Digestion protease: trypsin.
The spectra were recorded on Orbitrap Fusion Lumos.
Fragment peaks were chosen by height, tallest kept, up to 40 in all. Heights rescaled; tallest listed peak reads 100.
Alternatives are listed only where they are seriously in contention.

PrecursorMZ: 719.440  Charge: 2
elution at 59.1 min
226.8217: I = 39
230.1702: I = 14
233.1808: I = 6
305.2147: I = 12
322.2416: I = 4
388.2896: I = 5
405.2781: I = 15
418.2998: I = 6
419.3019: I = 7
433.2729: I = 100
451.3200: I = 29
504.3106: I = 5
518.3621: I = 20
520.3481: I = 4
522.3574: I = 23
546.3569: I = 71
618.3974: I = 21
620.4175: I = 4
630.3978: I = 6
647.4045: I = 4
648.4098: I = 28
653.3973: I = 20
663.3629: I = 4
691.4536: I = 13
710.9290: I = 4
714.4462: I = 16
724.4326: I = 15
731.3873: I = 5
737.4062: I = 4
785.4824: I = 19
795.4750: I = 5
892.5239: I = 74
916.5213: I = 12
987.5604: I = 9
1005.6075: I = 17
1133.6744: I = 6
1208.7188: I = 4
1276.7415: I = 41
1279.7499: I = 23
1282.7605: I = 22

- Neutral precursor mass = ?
  (m/z − 1.00728) × 2 = 1436.865 Da.

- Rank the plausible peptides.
  (tmtpro)-QLPAAMAK(tmtpro) [99%]

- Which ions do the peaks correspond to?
  305.2147	whole tag
405.2781	a(1)
433.2729	b(1)
451.3200	y(1)
518.3621	a(2)
522.3574	y(2)
546.3569	b(2)
653.3973	y(3)
710.9290	prec-17^2
714.4462	b(4)
724.4326	y(4)
785.4824	b(5)
795.4750	y(5)
892.5239	y(6)
916.5213	b(6)
987.5604	b(7)
1005.6075	y(7)

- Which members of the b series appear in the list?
  b1, b2, b4, b5, b6 and b7.